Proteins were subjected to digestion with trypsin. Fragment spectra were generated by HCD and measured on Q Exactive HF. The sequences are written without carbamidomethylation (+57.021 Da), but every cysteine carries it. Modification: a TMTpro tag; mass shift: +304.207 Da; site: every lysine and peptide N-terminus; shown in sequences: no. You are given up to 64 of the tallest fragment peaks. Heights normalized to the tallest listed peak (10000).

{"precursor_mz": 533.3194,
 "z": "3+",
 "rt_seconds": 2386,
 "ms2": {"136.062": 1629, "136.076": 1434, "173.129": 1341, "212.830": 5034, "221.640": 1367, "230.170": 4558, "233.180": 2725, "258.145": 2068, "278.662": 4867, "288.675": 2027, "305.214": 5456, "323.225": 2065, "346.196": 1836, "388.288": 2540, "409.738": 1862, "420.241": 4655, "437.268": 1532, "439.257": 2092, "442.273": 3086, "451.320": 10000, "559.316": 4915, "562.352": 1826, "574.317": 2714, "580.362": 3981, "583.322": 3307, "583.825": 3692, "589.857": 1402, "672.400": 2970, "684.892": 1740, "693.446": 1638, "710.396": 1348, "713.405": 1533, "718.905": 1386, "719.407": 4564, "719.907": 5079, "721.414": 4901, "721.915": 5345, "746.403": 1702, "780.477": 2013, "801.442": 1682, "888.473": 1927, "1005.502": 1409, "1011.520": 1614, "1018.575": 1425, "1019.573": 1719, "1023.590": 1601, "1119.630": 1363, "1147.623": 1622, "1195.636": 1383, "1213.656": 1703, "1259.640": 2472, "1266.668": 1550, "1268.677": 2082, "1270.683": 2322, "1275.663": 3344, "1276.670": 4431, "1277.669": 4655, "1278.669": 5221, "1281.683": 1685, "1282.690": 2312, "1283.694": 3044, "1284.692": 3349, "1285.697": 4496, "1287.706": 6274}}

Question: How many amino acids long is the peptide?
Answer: Peptide length = 8 residues.

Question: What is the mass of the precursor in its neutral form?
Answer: 1596.936 Da, found by subtracting 1.00728 from the m/z and multiplying the difference by 3.

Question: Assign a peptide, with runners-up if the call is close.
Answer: DRIESLEK
ID confidence: very strong, 99%

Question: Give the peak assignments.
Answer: {"288.675": "b2^2", "305.214": "cleaved tag", "409.738": "b4^2", "420.241": "b1", "451.320": "y1", "559.316": "b2-17", "562.352": "y2-18", "574.317": "b7^2", "580.362": "y2", "589.857": "y7^2", "672.400": "b3-17", "693.446": "y3", "780.477": "y4", "801.442": "b4-17", "888.473": "b5-17", "1018.575": "b6", "1019.573": "b6 M+1", "1119.630": "a7", "1147.623": "b7"}

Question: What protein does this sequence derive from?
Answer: Cell division cycle 5-like protein (Cdc5l, Q6A068), residues 687 to 694; number of other genes with the same peptide: 5.